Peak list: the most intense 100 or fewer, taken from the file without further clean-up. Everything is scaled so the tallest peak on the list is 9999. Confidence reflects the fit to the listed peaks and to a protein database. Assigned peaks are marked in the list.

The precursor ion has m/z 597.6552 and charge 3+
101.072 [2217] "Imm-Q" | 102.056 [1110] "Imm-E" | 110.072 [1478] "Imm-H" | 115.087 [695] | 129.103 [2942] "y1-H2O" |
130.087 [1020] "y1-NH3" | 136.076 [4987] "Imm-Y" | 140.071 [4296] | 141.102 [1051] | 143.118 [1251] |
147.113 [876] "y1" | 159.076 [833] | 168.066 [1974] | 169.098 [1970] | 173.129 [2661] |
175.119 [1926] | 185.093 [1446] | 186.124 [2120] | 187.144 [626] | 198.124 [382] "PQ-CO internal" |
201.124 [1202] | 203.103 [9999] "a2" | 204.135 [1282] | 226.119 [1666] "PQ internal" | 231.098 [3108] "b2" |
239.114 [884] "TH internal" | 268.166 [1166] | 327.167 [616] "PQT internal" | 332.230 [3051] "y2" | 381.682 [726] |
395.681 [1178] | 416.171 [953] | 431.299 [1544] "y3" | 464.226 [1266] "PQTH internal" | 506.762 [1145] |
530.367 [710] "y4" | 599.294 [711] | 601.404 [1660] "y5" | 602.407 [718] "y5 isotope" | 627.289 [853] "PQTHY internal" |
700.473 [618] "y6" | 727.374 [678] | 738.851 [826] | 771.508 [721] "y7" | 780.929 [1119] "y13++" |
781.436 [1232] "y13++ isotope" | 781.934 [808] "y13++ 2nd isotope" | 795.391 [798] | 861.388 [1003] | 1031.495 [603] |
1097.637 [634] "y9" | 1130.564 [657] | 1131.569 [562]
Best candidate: TEPQTHYYAVAVVK(+57.02)K (75%)
Observed mass: 1789.944 Da

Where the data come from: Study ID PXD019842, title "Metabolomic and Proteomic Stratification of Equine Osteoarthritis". The material is from Equus caballus. Sample details: material: synovial fluid; extract: native (no depletion). Peptides were generated by digestion with trypsin. Instrument for these spectra: Q Exactive.